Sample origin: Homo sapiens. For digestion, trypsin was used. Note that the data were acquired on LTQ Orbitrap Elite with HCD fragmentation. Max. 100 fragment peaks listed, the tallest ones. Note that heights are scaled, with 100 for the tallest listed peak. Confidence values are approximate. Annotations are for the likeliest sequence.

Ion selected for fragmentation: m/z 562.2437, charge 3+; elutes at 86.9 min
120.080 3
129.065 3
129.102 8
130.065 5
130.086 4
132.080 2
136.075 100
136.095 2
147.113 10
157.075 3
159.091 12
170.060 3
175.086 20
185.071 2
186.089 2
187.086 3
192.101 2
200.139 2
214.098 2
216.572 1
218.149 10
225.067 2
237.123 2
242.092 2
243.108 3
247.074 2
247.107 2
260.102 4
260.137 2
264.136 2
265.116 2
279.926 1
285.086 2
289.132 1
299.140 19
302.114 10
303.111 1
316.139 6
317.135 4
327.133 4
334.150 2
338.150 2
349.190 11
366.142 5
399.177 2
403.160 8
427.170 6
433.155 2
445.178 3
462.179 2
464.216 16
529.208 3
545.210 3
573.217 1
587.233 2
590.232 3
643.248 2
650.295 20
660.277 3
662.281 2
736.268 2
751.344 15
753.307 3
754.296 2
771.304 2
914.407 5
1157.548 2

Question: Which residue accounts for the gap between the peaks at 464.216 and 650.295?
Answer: Spacing 186.079 -> tryptophan (W), residue mass 186.079.

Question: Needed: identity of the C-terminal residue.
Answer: Lysine (K)

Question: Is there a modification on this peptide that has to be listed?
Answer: Yes, the peptide has oxidation on W3.

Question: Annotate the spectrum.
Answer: y1 +K at 147.113, y2 +A at 218.149, y3 +M at 349.190, y4 +D at 464.216, y5 +W at 650.295, y6 +T at 751.344, y7 +Y at 914.407, b2 +YY at 327.133, b3 +W[Oxidation] at 529.208, b5 +GG at 643.248, b6 +Q at 771.304, y1-H2O at 129.102, y1-NH3 at 130.086, y2-H2O at 200.139, y5-NH3 2+ at 317.135, a2 at 299.140, GQ internal at 186.089, YT-CO internal at 237.123, GGQ internal at 243.108, DM internal at 247.074, YT-H2O internal at 247.107, W[Oxidation]G internal at 260.102, YT internal at 265.116, WD internal at 302.114, YW[Oxidation]-CO internal at 338.150, YW[Oxidation] internal at 366.142, TWD internal at 403.160, WDM internal at 433.155, immonium Y at 136.075, immonium W at 159.091

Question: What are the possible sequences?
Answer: YYW[Oxidation]GGQYTWDMAK (prob. 90%)

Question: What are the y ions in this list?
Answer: y1, y2, y3, y4, y5, y6 and y7.